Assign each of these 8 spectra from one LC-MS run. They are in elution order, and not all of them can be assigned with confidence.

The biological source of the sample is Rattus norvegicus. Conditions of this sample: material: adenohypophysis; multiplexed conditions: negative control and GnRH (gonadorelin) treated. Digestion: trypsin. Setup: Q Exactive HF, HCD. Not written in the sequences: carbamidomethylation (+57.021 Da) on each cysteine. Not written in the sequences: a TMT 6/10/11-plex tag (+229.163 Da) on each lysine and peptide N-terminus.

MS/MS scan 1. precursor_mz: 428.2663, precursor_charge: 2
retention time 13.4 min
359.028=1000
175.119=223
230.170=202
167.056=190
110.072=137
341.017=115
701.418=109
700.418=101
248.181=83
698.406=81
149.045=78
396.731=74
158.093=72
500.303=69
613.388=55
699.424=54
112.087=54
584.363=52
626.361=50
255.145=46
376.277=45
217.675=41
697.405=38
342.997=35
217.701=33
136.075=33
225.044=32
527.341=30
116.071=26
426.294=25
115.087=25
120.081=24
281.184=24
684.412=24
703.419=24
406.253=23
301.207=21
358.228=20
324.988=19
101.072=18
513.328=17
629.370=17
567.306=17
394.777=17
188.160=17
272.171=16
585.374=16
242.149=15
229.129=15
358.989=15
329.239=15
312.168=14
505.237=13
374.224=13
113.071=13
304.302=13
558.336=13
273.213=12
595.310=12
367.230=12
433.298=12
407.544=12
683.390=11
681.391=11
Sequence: no reliable match

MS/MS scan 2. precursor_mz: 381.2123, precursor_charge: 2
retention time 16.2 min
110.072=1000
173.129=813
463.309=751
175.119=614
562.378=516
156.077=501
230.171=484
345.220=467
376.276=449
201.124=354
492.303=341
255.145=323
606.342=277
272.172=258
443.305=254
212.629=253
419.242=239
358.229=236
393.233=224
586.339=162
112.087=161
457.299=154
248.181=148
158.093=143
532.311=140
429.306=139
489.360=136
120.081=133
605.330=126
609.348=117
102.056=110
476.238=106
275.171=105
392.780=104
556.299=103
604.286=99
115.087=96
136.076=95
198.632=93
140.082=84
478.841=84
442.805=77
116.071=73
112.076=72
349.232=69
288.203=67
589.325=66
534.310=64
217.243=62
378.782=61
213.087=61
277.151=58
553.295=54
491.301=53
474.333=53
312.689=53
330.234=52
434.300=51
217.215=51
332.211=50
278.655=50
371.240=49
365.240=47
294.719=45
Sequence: no peptide assigned

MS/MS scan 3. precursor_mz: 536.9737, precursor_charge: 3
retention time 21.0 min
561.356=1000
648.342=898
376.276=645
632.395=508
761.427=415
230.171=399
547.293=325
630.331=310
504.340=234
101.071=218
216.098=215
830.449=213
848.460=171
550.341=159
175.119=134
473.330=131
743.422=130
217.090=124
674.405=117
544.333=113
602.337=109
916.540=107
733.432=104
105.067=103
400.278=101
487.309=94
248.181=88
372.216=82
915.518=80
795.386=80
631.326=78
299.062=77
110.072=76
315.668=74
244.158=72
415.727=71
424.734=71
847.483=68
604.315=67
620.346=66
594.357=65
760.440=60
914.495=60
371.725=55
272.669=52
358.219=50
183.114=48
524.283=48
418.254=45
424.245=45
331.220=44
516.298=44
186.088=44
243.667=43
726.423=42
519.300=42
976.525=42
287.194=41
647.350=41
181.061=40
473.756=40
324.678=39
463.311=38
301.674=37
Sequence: TSETLSQAGQK via the M+1 peak
Assignment confidence: 90%
Modified residues: only the fixed ones
Peak annotations: 101.071 Q immonium | 186.088 int. GQ | 216.098 int. SQ | 230.171 tag ion | 244.158 y2-NH3++ | 272.669 y3-NH3++ | 331.220 b1 | 372.216 y5-NH3++ | 376.276 y1 | 415.727 y6-NH3++ | 418.254 b2 | 424.245 y6++ | 487.309 y2-NH3 | 504.340 y2 | 519.300 a3 | 544.333 y3-NH3 | 547.293 b3 | 561.356 y3 | 620.346 a4 | 630.331 b4-H2O | 632.395 y4 | 648.342 b4 | 733.432 a5 | 743.422 b5-H2O | 760.440 y5 | 761.427 b5 | 830.449 b6-H2O | 847.483 y6 | 848.460 b6 | 976.525 b7

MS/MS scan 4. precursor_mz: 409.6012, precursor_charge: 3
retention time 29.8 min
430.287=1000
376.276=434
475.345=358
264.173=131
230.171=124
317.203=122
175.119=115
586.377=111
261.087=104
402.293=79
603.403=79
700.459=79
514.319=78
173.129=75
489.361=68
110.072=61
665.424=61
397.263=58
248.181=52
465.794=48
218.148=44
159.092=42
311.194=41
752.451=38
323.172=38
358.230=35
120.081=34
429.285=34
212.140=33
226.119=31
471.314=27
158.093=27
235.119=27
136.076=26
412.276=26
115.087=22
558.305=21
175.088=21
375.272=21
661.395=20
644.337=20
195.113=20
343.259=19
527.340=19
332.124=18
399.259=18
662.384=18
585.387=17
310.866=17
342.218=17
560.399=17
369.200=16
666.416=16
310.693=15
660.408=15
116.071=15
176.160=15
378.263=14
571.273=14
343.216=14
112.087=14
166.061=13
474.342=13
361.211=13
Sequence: unassigned

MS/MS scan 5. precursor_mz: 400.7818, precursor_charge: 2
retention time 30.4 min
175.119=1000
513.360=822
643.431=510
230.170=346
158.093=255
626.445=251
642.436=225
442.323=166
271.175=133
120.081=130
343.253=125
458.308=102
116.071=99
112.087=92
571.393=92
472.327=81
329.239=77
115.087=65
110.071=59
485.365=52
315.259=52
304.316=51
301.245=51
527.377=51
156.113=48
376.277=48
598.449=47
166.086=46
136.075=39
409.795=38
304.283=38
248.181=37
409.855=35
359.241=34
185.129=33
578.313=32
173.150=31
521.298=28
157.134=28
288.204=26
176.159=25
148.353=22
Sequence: unidentified

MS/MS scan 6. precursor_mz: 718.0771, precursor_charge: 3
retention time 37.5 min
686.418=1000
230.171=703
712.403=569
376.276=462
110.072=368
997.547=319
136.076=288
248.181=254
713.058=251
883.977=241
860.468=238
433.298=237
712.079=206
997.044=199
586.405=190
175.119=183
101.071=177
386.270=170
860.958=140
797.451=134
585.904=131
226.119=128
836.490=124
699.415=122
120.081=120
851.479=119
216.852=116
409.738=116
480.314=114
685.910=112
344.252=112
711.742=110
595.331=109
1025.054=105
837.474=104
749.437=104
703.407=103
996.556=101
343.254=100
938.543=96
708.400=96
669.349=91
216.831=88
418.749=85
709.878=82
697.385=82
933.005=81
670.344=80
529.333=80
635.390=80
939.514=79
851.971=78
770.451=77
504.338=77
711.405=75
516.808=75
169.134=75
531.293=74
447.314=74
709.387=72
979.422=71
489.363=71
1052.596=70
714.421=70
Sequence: none found

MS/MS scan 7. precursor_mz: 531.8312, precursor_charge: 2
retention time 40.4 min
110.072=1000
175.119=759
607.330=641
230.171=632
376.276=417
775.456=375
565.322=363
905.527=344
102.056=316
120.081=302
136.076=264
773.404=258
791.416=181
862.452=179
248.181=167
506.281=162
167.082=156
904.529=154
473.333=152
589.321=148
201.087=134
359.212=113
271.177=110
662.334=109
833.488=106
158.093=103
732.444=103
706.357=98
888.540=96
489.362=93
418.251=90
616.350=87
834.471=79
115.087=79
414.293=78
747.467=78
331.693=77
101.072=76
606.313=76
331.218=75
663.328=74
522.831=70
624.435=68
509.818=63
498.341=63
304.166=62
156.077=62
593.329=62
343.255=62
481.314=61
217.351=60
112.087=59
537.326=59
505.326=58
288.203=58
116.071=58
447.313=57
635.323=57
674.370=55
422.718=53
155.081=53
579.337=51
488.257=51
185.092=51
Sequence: TSFPLIR
Assignment confidence: 55%
Peak annotations: 112.087 R-NH3 immonium | 120.081 F immonium | 158.093 y1-NH3 | 175.119 y1 | 230.171 tag ion | 271.177 y2-NH3 | 288.203 y2 | 331.218 b1 | 418.251 b2 | 481.314 y4-NH3 | 498.341 y4 | 537.326 a3 | 565.322 b3 | 732.444 y6 | 747.467 a5 | 775.456 b5 | 888.540 b6

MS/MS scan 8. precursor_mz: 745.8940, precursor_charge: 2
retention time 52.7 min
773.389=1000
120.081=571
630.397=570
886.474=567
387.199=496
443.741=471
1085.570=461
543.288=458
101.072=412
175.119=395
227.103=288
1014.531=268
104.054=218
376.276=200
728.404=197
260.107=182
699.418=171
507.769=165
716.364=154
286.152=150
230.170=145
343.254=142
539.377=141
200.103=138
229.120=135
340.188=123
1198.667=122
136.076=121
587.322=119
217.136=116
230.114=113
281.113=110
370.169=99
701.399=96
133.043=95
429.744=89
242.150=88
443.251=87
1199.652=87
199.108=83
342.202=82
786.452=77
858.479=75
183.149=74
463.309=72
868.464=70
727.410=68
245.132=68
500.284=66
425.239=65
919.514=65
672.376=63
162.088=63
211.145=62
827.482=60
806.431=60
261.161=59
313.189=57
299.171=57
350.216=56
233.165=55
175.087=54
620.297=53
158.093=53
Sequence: unassigned